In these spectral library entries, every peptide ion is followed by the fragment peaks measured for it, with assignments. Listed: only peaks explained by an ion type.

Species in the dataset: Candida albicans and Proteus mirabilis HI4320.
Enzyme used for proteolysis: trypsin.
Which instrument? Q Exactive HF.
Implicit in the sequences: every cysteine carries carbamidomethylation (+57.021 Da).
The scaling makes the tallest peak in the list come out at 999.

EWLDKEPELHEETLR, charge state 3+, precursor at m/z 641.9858
```text
158.093 ... 157 y1-NH3+
159.092 ... 373 imm(W)
175.119 ... 767 y1+
288.135 ... 893 a2+
298.118 ... 470 b2-H2O+
316.129 ... 257 b2+
373.172 ... 277 internal-DKE
389.250 ... 354 y3+
392.699 ... 205 y6++
518.294 ... 463 y4+
562.288 ... 247 y9++
647.340 ... 870 y5+
783.368 ... 276 b6-H2O+
784.394 ... 805 y6+
897.468 ... 306 y7+
1123.573 ... 999 y9+
```
Confidence: 99%

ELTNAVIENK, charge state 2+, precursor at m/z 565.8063
```text
129.102 ... 999 y1-H2O+
130.086 ... 302 y1-NH3+
147.113 ... 435 y1+
215.139 ... 796 a2+
225.122 ... 115 b2-H2O+
243.134 ... 208 b2+
244.129 ... 172 y2-NH3+
261.155 ... 498 y2+
285.155 ... 132 internal-NAV
287.134 ... 281 internal-TNA
326.171 ... 92 b3-H2O+
372.188 ... 175 y3-H2O+
390.199 ... 183 y3+
503.280 ... 294 y4+
511.252 ... 96 b5-H2O+
602.348 ... 161 y5+
673.386 ... 122 y6+
888.468 ... 192 y8+
```
Confidence: 99%

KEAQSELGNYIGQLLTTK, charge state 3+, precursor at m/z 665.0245
```text
129.103 ... 266 y1-H2O+
130.086 ... 128 y1-NH3+
136.076 ... 999 imm(Y)
147.113 ... 242 y1+
229.120 ... 83 b4++
248.161 ... 117 y2+
287.136 ... 89 internal-AQS
299.172 ... 316 internal-IGQ
312.158 ... 75 b3-NH3+
329.148 ... 98 internal-EAQ
331.197 ... 250 y3-H2O+
349.207 ... 363 y3+
462.294 ... 119 y4+
673.312 ... 153 b6+
686.418 ... 213 y6-NH3+
760.459 ... 690 y7+
843.417 ... 95 b8+
855.516 ... 78 y8-H2O+
873.545 ... 105 y8+
940.424 ... 85 b9-NH3+
957.471 ... 175 b9+
```
Confidence: 99%

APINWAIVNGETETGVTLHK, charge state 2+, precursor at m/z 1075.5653
```text
129.102 ... 140 y1-H2O+
141.102 ... 417 a2+
147.113 ... 55 y1+
159.092 ... 189 imm(W)
169.097 ... 550 b2+
183.149 ... 407 internal-PI-CO
211.144 ... 250 internal-PI
228.135 ... 66 internal-IN
251.150 ... 188 internal-LH
254.185 ... 56 a3+
258.123 ... 130 internal-WA
264.170 ... 266 b3-H2O+
266.161 ... 442 y2-H2O+
273.135 ... 250 internal-NW-CO
282.185 ... 215 b3+
284.171 ... 644 y2+
301.130 ... 551 internal-NW
325.187 ... 999 internal-PIN
352.198 ... 176 internal-TLH
368.229 ... 77 a4+
372.166 ... 758 internal-NWA
379.198 ... 152 b4-NH3+
396.224 ... 728 b4+
397.255 ... 143 y3+
414.213 ... 59 internal-INW
480.295 ... 93 y4-H2O+
485.251 ... 199 internal-INWA
498.303 ... 579 y4+
511.266 ... 327 internal-PINW
554.310 ... 549 a5+
565.277 ... 402 b5-NH3+
582.304 ... 633 b5+
597.378 ... 93 y5+
625.343 ... 156 a6+
636.311 ... 413 b6-NH3+
653.342 ... 394 b6+
654.399 ... 254 y6+
695.390 ... 145 internal-PINWAI
749.399 ... 156 y14++
755.443 ... 318 y7+
766.429 ... 164 b7+
848.462 ... 71 b8-NH3+
865.501 ... 51 b8+
866.481 ... 62 y8-H2O+
884.479 ... 111 y8+
985.534 ... 222 y9+
1114.572 ... 75 y10+
1171.595 ... 276 y11+
1267.632 ... 71 y12-H2O+
1268.617 ... 114 y12-NH3+
1285.640 ... 430 y12+
1366.704 ... 97 y13-H2O+
1384.711 ... 543 y13+
1480.775 ... 65 y14-NH3+
1497.801 ... 336 y14+
1550.806 ... 50 y15-H2O+
1551.791 ... 73 y15-NH3+
1568.827 ... 274 y15+
1754.892 ... 78 y16+
```
Confidence: 99%